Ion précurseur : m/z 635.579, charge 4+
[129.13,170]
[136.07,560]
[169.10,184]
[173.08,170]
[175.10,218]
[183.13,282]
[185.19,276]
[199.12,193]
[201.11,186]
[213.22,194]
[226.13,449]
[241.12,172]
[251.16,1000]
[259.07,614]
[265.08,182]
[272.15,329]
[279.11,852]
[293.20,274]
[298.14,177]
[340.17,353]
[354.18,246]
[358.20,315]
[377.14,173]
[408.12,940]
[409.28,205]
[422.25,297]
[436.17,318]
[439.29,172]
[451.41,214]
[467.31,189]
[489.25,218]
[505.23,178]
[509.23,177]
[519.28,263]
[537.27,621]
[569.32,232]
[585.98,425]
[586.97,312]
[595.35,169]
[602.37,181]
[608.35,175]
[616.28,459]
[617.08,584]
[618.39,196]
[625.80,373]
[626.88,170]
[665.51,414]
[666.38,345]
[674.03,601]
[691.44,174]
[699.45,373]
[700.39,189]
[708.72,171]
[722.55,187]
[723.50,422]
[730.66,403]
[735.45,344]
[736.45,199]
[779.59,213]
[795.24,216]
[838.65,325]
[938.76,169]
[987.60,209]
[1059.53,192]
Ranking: no reliable match
Measured neutral mass: 2538.287 Da

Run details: The sample was obtained from Mus musculus. The mass spectrometer was Orbitrap Fusion Lumos. MS2 resolution: low (0.5 m/z tolerance).